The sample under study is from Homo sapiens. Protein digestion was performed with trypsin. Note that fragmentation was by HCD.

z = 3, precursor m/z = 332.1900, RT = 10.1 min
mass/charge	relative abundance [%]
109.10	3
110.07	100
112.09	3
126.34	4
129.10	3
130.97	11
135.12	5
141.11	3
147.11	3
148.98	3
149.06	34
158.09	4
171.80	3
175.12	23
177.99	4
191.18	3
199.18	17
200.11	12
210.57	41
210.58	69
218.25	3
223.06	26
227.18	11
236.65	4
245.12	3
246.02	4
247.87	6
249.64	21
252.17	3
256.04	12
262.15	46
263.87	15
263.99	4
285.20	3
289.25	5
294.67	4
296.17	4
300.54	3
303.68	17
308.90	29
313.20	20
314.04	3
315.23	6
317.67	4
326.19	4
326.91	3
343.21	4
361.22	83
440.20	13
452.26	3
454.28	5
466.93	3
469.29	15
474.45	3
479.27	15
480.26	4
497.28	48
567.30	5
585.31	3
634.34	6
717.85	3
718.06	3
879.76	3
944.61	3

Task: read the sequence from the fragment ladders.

The uncharged mass of the precursor at m/z 332.1900 (3+) is 993.548 Da.

y series, reading in from the C-terminus, initial value water plus a proton (19.018):
y1 175.12: +156.10 = R
y2 262.15: +87.03 = S
y3 361.22: +99.07 = V
y5 585.31: +224.09 = a gap consistent with H + S
From the final y ion to the full peptide (MH+): 409.25 = an open gap

The b ions, taken from the N-terminus, build up from a proton (1.007):
b ion 200.11: +199.10 = a gap consistent with A + Q
b ion 313.20: +113.09 = L/I
b ion 497.28: +184.08 = a gap consistent with P + S
b ion 634.34: +137.06 = H
The whole peptide (MH+ - H2O) lies 342.20 above the last b ion, matching an open gap

Joining the ladders at b 313.20 and y 585.31: 97.05 = P
Joining the ladders at b 497.28 and y 585.31: 87.03 = S

Combined: (199.10 Da)LPSHVSR. These steps give only the mass of each gap. Each L may be isoleucine.

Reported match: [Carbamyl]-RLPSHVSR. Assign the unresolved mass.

Gap 199.10 -> [Carbamyl]-R (199.107)
Calculated mass 993.547 Da; observed 993.548 Da.

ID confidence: 99%
Fragment assignments: immonium H 110.07, immonium R-NH3 112.09, y1-NH3 158.09, y1 175.12, b1 200.11, y2-NH3 245.12, y4++ 249.64, y2 262.15, a2 285.20, b2-NH3 296.17, b2 313.20, b5++ 317.67, parent-H2O+++ 326.19, y3-H2O 343.21, y3 361.22, a4 469.29, b4-H2O 479.27, b4-NH3 480.26, b4 497.28, y5-H2O 567.30, y5 585.31, b5 634.34